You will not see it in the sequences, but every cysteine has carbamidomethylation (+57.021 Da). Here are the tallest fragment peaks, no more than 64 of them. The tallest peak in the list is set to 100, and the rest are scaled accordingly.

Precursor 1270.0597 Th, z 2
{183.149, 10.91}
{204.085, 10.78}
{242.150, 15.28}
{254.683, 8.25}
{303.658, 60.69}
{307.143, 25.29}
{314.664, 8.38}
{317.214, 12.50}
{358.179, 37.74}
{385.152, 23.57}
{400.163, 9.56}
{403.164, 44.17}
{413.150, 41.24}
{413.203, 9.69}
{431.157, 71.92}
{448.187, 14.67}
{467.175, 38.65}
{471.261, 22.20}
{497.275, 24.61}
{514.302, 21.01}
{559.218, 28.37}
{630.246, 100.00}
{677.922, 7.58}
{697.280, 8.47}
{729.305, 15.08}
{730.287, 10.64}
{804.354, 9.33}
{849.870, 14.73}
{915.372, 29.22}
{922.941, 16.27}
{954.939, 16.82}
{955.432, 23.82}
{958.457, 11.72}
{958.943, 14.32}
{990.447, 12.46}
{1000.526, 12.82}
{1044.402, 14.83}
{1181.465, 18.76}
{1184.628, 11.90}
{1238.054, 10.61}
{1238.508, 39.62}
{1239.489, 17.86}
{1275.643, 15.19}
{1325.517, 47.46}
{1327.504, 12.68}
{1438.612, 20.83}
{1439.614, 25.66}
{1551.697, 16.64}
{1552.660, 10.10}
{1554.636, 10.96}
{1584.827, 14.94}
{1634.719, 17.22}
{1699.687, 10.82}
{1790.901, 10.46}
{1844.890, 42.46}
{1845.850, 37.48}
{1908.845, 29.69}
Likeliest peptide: CSSLQAPIMLLSGHEGEVYCCK, probability 90%
Mods: only the fixed ones
Calculated monoisotopic mass: 2538.1375 Da
Backbone bonds with an ion: 12 of 21
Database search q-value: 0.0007
Taxon: Homo sapiens
Observed mass: 2538.105 Da
Labelled peaks: 307.143 y2, 467.175 y3, 630.246 y4, 729.305 y5, 915.372 y7, 1044.402 y8, 1181.465 y9, 1238.508 y10, 1325.517 y11, 1438.612 y12, 1551.697 y13, 448.187 b4, 559.218 b5-17, 1439.614 y12 isotope

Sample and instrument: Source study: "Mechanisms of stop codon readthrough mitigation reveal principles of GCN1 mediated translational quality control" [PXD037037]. The study's record names Caenorhabditis elegans and Homo sapiens. Proteins were proteolysed with trypsin. These are HCD spectra acquired on Q Exactive HF.